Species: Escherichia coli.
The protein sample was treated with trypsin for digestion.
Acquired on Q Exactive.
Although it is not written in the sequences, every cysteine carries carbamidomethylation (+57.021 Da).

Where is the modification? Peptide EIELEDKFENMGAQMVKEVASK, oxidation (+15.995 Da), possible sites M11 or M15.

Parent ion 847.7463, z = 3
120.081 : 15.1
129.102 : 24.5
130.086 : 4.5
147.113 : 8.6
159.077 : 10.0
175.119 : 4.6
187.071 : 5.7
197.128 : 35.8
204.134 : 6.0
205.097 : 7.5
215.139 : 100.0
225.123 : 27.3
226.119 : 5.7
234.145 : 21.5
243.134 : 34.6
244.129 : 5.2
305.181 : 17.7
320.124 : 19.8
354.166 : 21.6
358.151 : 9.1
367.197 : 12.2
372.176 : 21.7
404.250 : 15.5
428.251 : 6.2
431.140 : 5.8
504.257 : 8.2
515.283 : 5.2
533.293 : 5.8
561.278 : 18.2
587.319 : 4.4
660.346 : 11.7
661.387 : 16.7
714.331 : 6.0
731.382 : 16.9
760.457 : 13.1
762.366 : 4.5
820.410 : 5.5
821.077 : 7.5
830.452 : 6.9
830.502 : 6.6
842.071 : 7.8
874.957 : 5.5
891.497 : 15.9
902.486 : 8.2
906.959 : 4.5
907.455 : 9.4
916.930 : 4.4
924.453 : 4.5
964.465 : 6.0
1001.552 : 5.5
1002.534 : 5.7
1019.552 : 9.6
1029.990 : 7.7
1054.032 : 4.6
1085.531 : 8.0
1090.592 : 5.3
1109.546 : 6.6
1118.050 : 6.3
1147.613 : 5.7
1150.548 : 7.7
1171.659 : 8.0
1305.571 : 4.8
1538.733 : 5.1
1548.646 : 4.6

Localized to M11: EIELEDKFENM(ox)GAQMVKEVASK. Putting the modification on M11 matches y8 at 891.497, y9 at 1019.552 and y11 at 1147.613; putting it on M15 does not.

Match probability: 0.99
Interpreted peaks: y1 +K (147.11) | y2 +S (234.15) | y3 +A (305.18) | y4 +V (404.25) | y5 +E (533.29) | y6 +K (661.39) | y7 +V (760.46) | y8 +M (891.50) | y9 +Q (1019.55) | y10 +A (1090.59) | y11 +G (1147.61) | y16²⁺ (906.96) | y17²⁺ +D (964.47) | y19²⁺ +LE (1085.53) | b2 +EI (243.13) | b3 +E (372.18) | y1-H2O (129.10) | y1-NH3 (130.09) | y5-H2O (515.28) | y9-H2O (1001.55) | y9-NH3 (1002.53) | y16-CH4SO²⁺ (874.96) | b2-H2O (225.12) | b3-H2O (354.17) | a2 (215.14) | prec-NH3³⁺ (842.07) | internal AS (159.08) | internal DK (244.13) | internal KEVA (428.25) | immonium F (120.08) | y16²⁺ isotope (907.46)